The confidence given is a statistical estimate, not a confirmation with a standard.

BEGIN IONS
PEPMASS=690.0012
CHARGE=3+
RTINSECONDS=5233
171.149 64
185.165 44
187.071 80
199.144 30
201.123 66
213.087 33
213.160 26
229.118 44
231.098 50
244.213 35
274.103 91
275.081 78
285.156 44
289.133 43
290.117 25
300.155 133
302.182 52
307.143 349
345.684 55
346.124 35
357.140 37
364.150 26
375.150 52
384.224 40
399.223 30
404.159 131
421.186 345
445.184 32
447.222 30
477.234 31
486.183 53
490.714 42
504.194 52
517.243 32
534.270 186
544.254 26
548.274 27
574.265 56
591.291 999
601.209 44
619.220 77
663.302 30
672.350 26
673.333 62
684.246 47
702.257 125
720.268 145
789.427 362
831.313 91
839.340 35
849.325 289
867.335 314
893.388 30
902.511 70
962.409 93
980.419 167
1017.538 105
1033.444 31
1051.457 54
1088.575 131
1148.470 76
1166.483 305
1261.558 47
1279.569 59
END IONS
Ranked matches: {"SGETEDTFIADLVVGLNC(cam)K": "99%"}
PTMs: carbamidomethylation on C18
Precursor mass error: -0.6 ppm
Explained intensity: 94%
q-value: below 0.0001
Protein: Enolase 1 (ENO, P51555)
Residues: 377-395
Precursor neutral mass: 2066.982 Da
Residues whose order the peaks leave open: S1-E3, C18-K19
Matched peaks: {"int(VV-CO)": 171.149, "int(LV-CO)": 185.165, "int(GE)": 187.071, "int(VV)": 199.144, "int(DL-CO)": 201.123, "int(ET-H2O)": 213.087, "int(LV)": 213.160, "int(DL)": 229.118, "int(ET)": 231.098, "b3": 274.103, "int(NC(cam))": 275.081, "int(GLN)": 285.156, "y2-H2O": 289.133, "y2-NH3": 290.117, "int(IAD)": 300.155, "y2": 307.143, "y6++": 345.684, "int(TED)": 346.124, "b4-H2O": 357.140, "int(DTF)": 364.150, "b4": 375.150, "int(VGLN)": 384.224, "int(ADLV)": 399.223, "y3-NH3": 404.159, "y3": 421.186, "int(GLNC(cam))": 445.184, "int(FIAD)": 447.222, "int(DTFI)": 477.234, "b5-H2O": 486.183, "b5": 504.194, "y4-NH3": 517.243, "y4": 534.270, "y5-NH3": 574.265, "y5": 591.291, "b6-H2O": 601.209, "b6": 619.220, "y6-NH3": 673.333, "b7-H2O": 702.257, "b7": 720.268, "y7": 789.427, "a8": 839.340, "b8-H2O": 849.325, "b8": 867.335, "y8": 902.511, "b9-H2O": 962.409, "b9": 980.419, "y9": 1017.538, "b10-H2O": 1033.444, "b10": 1051.457, "y10": 1088.575, "b11-H2O": 1148.470, "b11": 1166.483, "b12-H2O": 1261.558, "b12": 1279.569}

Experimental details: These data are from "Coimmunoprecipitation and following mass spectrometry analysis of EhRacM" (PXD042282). Derived from Entamoeba histolytica HM-1:IMSS. enzyme=trypsin. Measurements were performed with Orbitrap Fusion Lumos as the instrument.